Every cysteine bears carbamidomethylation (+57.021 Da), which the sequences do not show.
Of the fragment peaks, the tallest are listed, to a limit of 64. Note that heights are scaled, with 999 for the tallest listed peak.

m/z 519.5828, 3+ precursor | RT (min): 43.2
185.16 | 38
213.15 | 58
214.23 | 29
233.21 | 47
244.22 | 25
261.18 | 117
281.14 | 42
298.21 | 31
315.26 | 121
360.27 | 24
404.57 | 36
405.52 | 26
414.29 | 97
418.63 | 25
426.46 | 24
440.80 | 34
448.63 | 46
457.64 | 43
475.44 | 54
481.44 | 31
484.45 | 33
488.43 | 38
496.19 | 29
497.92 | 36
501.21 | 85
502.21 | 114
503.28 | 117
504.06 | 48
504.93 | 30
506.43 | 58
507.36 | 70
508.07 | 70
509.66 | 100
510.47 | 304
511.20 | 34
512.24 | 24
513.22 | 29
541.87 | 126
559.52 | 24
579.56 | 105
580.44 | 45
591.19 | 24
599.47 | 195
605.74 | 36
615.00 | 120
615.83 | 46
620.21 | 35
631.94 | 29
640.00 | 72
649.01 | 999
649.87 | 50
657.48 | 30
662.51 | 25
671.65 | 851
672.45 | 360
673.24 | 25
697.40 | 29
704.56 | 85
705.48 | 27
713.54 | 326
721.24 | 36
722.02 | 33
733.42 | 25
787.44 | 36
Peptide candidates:
  MEVDGGTAVNHEGIK 99%
PTMs: none | Chemical formula: C64H105N19O24S | Theoretical neutral mass: 1555.7301 Da | Error: -2.2 ppm | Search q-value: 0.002 | Residues whose order the peaks leave open: G5-V9, N10-K15
Annotation:
b2+	261.18
b3+	360.27
y11++	541.87
y12++	599.47
y13++	649.01
y6+	697.40
y14-H2O++	704.56
y14++	713.54

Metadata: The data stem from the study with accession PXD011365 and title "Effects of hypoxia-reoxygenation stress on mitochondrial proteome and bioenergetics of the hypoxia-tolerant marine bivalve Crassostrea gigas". Source species: Magallana gigas. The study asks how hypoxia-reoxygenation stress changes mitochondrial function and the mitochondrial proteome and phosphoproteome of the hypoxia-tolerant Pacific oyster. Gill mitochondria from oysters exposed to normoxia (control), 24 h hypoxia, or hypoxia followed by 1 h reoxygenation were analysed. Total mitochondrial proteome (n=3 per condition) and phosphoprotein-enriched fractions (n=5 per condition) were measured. Sample details: material: gill mitochondria; extract: phosphoprotein-enriched mitochondrial proteins. The protease here was trypsin. How were the ions fragmented? By CID. Fragment m/z values are accurate only to about 0.5.